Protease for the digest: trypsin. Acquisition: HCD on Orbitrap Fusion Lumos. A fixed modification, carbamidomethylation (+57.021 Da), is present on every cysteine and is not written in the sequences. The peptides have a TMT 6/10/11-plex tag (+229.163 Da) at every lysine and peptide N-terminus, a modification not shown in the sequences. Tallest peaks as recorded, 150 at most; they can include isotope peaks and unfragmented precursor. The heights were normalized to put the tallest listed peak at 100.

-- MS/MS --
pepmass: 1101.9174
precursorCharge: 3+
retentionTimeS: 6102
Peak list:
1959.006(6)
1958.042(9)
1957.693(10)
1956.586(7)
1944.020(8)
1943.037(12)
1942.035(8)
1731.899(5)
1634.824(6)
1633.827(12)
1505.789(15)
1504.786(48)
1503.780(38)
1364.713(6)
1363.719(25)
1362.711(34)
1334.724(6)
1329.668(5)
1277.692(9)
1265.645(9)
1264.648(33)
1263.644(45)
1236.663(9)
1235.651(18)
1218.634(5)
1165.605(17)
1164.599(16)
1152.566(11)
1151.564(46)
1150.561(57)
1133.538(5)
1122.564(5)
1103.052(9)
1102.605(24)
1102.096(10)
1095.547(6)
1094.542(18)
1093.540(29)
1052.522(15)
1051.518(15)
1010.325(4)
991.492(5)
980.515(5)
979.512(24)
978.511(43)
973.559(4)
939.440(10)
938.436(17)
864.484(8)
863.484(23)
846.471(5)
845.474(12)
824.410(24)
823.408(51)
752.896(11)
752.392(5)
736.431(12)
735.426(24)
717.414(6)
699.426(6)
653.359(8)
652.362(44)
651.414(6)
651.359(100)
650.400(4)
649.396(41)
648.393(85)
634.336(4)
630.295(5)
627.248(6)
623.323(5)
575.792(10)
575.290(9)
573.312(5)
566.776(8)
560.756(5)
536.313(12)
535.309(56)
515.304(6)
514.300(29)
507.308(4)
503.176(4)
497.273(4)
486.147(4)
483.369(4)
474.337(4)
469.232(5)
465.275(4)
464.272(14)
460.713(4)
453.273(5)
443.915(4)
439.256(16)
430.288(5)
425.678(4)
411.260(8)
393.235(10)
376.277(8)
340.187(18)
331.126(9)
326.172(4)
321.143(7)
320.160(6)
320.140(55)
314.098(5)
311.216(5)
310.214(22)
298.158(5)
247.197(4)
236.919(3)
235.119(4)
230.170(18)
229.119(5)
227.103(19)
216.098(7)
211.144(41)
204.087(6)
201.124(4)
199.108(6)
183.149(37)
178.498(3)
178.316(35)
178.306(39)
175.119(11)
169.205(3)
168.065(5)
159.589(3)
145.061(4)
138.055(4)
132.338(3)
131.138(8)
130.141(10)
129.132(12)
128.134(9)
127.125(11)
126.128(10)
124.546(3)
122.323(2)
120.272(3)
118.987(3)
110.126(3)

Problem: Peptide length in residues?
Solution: Residues: 28.

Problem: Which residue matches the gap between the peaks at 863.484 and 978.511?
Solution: The distance between the peaks is 115.027, which fits the residue mass of aspartate (D), 115.027.

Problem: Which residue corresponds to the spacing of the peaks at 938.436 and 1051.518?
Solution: Measured gap 113.082 versus residue mass 113.084: a match to leucine or isoleucine (L/I).

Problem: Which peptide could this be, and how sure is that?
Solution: {"YAAISQDN[Deamidated]GLVPIVEPEILLDGDHPIER": "secure, 99%"}

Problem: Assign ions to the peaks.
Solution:
mz,ion
126.128,tag reporter
127.125,tag reporter
128.134,tag reporter
129.132,tag reporter
130.141,tag reporter
131.138,tag reporter
175.119,y(1)
183.149,int. PI-CO
199.108,int. EP-CO
201.124,int. IS
211.144,int. PI
216.098,int. SQ
227.103,int. EP
229.119,int. VE
230.170,tag ion
235.119,int. HP
310.214,int. LVP
311.216,int. LVP isotope
326.172,int. VEP
331.126,int. SQD
340.187,int. PEI
393.235,b(1)
439.256,int. PIVE
453.273,int. PEIL
460.713,y(8)-H2O++
464.272,b(2)
465.275,b(2) isotope
469.232,int. EPEI
497.273,y(4)-NH3
514.300,y(4)
515.304,y(4) isotope
535.309,b(3)
536.313,int. PIVEP
634.336,y(5)-NH3
648.393,b(4)
649.396,b(4) isotope
650.400,b(4) 2nd isotope
651.359,y(5)
652.362,y(5) isotope
653.359,y(5) 2nd isotope
717.414,b(5)-H2O
735.426,b(5)
736.431,b(5) isotope
752.392,y(13)++
823.408,y(7)
824.410,y(7) isotope
845.474,b(6)-H2O
846.471,b(6)-H2O isotope
863.484,b(6)
864.484,b(6) isotope
938.436,y(8)
939.440,y(8) isotope
978.511,b(7)
979.512,b(7) isotope
980.515,b(7) 2nd isotope
1051.518,y(9)
1052.522,y(9) isotope
1093.540,b(8)
1094.542,b(8) isotope
1095.547,b(8) 2nd isotope
1122.564,a(9)
1133.538,b(9)-NH3
1150.561,b(9)
1151.564,b(9) isotope
1152.566,b(9) 2nd isotope
1164.599,y(10)
1165.605,y(10) isotope
1235.651,a(10)
1236.663,a(10) isotope
1263.644,b(10)
1264.648,b(10) isotope
1265.645,b(10) 2nd isotope
1277.692,y(11)
1334.724,a(11)
1362.711,b(11)
1363.719,b(11) isotope
1364.713,b(11) 2nd isotope
1503.780,y(13)
1504.786,y(13) isotope
1505.789,y(13) 2nd isotope
1731.899,y(15)
1942.035,y(17)
1943.037,y(17) isotope

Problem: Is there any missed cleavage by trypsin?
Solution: Zero.

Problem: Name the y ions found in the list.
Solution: y1, y4, y5, y7, y8, y9, y10, y11, y13, y15 and y17.

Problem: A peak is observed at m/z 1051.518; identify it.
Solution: m/z 1051.518 corresponds to y(9), i.e. the last 9 residues (LDGDHPIER), charge 1+.